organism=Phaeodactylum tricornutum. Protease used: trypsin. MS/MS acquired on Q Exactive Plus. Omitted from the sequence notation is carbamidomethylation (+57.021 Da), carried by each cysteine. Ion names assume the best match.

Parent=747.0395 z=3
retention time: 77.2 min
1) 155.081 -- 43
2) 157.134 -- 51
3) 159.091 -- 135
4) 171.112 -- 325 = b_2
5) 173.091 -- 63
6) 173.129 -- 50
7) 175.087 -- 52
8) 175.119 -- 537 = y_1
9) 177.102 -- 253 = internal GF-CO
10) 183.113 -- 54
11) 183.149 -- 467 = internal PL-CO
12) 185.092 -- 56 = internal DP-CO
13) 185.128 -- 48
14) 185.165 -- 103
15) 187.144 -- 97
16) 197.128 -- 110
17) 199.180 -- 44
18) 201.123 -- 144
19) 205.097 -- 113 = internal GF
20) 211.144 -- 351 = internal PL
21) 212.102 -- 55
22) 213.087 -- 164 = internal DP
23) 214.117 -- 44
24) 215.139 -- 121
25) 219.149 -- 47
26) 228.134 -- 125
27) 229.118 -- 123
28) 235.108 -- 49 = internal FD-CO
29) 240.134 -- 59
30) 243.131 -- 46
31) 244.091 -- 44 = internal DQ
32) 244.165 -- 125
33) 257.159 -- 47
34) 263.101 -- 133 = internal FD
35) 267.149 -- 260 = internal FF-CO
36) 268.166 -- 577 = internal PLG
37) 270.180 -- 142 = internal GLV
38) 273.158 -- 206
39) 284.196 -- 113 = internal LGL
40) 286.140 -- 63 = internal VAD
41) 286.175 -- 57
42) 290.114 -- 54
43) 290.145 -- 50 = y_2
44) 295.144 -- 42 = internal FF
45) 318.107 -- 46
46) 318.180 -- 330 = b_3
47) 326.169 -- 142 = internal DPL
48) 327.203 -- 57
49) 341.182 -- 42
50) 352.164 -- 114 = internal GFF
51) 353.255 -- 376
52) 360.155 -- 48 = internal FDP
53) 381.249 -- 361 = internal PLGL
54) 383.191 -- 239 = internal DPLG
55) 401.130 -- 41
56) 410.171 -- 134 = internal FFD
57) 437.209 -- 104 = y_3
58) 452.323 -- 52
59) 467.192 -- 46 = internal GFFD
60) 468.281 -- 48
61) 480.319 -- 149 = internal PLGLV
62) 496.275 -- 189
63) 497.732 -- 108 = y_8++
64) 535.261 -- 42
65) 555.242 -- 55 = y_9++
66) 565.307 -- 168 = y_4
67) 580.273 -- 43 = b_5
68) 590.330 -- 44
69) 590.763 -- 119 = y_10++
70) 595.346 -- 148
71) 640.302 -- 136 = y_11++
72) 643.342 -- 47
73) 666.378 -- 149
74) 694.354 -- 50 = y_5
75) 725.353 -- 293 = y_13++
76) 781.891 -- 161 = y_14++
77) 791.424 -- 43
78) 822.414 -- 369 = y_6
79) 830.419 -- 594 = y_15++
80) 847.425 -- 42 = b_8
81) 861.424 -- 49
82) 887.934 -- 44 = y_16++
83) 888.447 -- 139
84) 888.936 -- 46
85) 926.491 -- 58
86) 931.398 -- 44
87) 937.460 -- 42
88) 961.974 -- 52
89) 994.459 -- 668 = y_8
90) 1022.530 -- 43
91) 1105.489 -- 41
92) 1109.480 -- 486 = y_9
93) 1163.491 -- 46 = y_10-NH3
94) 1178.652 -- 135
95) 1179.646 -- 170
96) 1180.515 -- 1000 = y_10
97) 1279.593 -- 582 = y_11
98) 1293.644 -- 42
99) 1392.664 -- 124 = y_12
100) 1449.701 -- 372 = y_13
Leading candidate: LGFFDPLGLVADGDQEKFDR, high
Mods: none
Molecular formula: C102H151N25O32
Calculated monoisotopic mass: 2238.0957 Da
Precursor mass error: +0.4 ppm
Intensity explained: 72%
Cleavages seen: 17 of 19
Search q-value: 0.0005